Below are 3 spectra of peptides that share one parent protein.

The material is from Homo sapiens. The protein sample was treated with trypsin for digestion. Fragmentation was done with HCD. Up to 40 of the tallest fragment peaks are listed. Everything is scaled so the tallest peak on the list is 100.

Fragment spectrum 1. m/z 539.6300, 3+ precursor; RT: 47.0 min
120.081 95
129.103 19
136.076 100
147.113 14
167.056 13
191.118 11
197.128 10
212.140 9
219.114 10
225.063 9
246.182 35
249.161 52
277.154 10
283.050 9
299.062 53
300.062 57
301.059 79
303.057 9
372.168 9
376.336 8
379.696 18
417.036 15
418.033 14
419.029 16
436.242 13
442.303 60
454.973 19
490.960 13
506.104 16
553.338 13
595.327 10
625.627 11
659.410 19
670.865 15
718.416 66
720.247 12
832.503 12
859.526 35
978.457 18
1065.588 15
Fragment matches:
147.11 → y1 +K
246.18 → y2 +V
442.30 → y4 +PV
718.42 → y6 +FE
1065.59 → y9 +SFL
670.87 → y11²⁺ +M[Oxidation]K
277.15 → b2 +YI
129.10 → y1-H2O
553.34 → y5-H2O
249.16 → a2
197.13 → int PV
120.08 → imm. F
136.08 → imm. Y
Top candidate: YIM[Oxidation]KSFLFEPVVK
Match probability: 99%

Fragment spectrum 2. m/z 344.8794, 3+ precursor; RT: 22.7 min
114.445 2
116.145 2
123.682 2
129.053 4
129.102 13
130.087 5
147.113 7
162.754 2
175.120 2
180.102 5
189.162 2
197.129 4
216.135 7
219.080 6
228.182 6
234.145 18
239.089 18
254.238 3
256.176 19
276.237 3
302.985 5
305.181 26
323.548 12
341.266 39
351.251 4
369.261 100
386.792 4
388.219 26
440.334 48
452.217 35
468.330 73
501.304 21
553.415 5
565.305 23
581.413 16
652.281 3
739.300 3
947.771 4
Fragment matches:
147.11 → y1 +K
234.15 → y2 +S
305.18 → y3 +A
452.22 → y4 +M[Oxidation]
565.31 → y5 +L
256.18 → b2 +RV
369.26 → b3 +L
468.33 → b4 +V
581.41 → b5 +L
129.10 → y1-H2O
130.09 → y1-NH3
216.14 → y2-H2O
388.22 → y4-CH4SO
501.30 → y5-CH4SO
351.25 → b3-H2O
228.18 → a2
341.27 → a3
440.33 → a4
553.42 → a5
323.55 → parent-CH4SO³⁺
219.08 → int M[Oxidation]A
Top candidate: RVLVLM[Oxidation]ASK
Match probability: 99%

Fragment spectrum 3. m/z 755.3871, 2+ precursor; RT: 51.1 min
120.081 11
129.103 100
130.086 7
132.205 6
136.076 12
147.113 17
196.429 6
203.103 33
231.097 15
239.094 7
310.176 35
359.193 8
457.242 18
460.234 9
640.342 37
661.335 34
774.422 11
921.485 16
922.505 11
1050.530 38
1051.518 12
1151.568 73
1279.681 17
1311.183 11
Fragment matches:
147.11 → y1 +K
310.18 → y2 +Y
457.24 → y3 +F
661.34 → y5 +GF
774.42 → y6 +L
921.49 → y7 +F
1050.53 → y8 +E
1151.57 → y9 +T
1279.68 → y10 +K
640.34 → y10²⁺
231.10 → b2 +TE
359.19 → b3 +K
460.23 → b4 +T
129.10 → y1-H2O
130.09 → y1-NH3
203.10 → a2
120.08 → imm. F
136.08 → imm. Y
Top candidate: TEKTEFLGFFYK
Match probability: 99%

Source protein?
Serine/threonine-protein phosphatase 4 regulatory subunit 3A (PPP4R3A, Q6IN85).

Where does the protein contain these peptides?
TEKTEFLGFFYK (468-479), RVLVLMASK (539-547), YIMKSFLFEPVVK (573-585).

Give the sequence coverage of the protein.
4%, that is 34 of 833 residues.